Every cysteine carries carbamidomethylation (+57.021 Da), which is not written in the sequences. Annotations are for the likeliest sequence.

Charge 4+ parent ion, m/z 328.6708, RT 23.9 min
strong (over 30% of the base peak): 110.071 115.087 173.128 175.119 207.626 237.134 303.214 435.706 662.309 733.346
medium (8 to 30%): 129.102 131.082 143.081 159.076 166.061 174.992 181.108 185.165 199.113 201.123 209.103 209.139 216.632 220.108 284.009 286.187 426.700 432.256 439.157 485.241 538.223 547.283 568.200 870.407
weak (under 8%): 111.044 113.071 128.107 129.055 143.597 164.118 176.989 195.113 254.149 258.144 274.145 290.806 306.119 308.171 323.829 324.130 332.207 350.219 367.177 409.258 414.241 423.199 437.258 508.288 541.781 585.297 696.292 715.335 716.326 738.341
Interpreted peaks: y1+ (175.119); y2+ (303.214); y3+ (432.256); y3++ (216.632); y4+ (547.283); y4++ (274.145); y5+ (662.309); y6+ (733.346); y6++ (367.177); y7+ (870.407); y7++ (435.706); y7+++ (290.806); y8++ (485.241); y8+++ (323.829); y9++ (541.781); y10++ (585.297); b2+ (143.081); y2-NH3+ (286.187); y2-NH3++ (143.597); y3-H2O+ (414.241); y3-H2O++ (207.626); y6-H2O+ (715.335); y6-NH3+ (716.326); y7-H2O++ (426.700); a2+ (115.087); internal AS-CO (131.082); internal AS (159.076); internal SL-CO (173.128); internal HA-CO (181.108); internal SL (201.123); internal HA (209.103); internal VH-CO (209.139); internal VH (237.134); internal EK (258.144); internal VHA (308.171); internal HAD (324.130); internal LVH (350.219); internal VHAD (423.199); internal HADD (439.157); Imm-H (110.071)
What it could be:
- AASLVHADDEKR (99%)
Mass error: -2.9 ppm
Backbone bonds with an ion: 10 of 11
Taxon: Homo sapiens
Precursor neutral mass: 1310.654 Da
Residues whose order the peaks leave open: none

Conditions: Organism: Homo sapiens. Digestion protease: trypsin. Fragmented by HCD.